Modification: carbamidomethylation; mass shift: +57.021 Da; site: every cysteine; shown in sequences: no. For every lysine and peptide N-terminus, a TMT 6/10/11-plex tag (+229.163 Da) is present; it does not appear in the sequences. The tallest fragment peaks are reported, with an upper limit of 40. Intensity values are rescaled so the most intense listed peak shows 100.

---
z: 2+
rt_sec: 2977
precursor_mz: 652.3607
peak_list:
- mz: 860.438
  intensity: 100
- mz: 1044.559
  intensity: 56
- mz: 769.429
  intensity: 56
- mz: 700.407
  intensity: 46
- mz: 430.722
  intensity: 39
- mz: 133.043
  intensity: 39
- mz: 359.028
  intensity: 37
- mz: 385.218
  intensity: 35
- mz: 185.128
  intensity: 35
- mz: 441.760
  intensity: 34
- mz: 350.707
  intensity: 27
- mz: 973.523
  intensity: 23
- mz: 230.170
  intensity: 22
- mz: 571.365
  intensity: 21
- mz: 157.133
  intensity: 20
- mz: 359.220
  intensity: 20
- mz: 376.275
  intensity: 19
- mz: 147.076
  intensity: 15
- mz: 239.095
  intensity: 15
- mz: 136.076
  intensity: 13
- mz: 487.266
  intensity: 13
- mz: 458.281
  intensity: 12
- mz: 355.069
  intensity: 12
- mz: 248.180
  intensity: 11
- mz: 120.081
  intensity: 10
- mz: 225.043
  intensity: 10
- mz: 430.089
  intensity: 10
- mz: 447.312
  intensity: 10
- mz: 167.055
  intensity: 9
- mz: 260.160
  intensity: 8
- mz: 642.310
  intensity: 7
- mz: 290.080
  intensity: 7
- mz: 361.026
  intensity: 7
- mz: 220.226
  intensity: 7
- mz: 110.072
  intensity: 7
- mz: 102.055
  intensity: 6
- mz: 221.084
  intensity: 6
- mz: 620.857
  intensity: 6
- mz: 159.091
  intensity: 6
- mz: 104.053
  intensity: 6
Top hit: VEIECIALAG, almost certain, 99%
Modified residues: only the fixed ones; Elemental formula: C54[13C]4H99N12[15N]O18S; Explained intensity: 41%; Protein match: RidA family protein (DQK91_04795, A0A6P1ZKY4); Taxon: Oceanidesulfovibrio marinus; Observed mass: 1302.707 Da
Ion assignments: 102.055 immonium E | 133.043 immonium C(cam) | 147.076 y(2) | 230.170 cleaved tag | 260.160 y(3) | 458.281 b(2) | 571.365 b(3) | 700.407 b(4) | 860.438 b(5) | 973.523 b(6) | 1044.559 b(7)

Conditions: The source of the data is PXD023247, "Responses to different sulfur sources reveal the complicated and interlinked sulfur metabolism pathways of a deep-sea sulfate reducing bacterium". Organism of origin: Oceanidesulfovibrio marinus. Recorded for this sample: run type: fraction series; strain: CS1; material: cells. The peptides come from proteins digested with trypsin. Peptides were fragmented with HCD and the spectra were recorded on Q Exactive Plus.